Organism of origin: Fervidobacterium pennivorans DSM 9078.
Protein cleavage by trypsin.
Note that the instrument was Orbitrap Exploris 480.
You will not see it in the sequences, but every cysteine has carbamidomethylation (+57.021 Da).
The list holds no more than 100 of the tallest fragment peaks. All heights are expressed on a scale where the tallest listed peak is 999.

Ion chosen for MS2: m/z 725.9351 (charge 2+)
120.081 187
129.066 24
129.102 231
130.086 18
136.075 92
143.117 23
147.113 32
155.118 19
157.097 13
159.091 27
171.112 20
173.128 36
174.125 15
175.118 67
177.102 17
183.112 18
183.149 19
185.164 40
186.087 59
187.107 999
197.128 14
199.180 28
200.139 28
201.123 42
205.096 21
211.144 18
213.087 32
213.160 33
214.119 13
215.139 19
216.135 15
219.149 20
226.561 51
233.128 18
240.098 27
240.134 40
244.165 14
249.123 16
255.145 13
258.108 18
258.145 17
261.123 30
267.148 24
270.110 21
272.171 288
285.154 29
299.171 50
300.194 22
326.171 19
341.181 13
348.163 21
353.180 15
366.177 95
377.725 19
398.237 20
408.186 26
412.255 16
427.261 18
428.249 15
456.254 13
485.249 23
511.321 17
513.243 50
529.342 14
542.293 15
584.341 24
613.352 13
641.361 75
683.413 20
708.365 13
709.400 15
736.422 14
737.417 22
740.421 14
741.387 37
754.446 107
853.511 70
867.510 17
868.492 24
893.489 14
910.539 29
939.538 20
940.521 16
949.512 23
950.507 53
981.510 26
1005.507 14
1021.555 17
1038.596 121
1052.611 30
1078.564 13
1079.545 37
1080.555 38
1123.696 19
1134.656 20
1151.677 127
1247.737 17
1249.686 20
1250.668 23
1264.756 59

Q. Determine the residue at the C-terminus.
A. It is alanine (A).

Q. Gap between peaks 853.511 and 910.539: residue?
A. Taking the difference yields 57.028, in agreement with glycine (G), residue mass 57.021.

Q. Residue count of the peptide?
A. Peptide length = 14 residues.

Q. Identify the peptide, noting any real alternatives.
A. GLKENVIVGQLIPA
How sure: near certain

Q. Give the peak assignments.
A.
187.107 y2 +PA
300.194 y3 +I
171.112 b2 +GL
428.249 b4 +KE
542.293 b5 +N
641.361 b6 +V
754.446 b7 +I
377.725 b7²⁺
853.511 b8 +V
427.261 b8²⁺
910.539 b9 +G
1038.596 b10 +Q
1151.677 b11 +L
1264.756 b12 +I
737.417 b7-NH3
1021.555 b10-NH3
1134.656 b11-NH3
1247.737 b12-NH3
143.117 a2
285.154 internal VGQ
299.171 internal GQL
398.237 internal IVGQ
412.255 internal GQLI

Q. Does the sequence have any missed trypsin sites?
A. It contains 1, located after K3.

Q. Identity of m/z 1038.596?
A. The peak at m/z 1038.596 is assigned to b10, which represents the first 10 residues (GLKENVIVGQ), charge 1+.

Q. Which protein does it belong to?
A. DNA-directed RNA polymerase subunit beta' (rpoC, H9UF08), residues 1610 to 1623.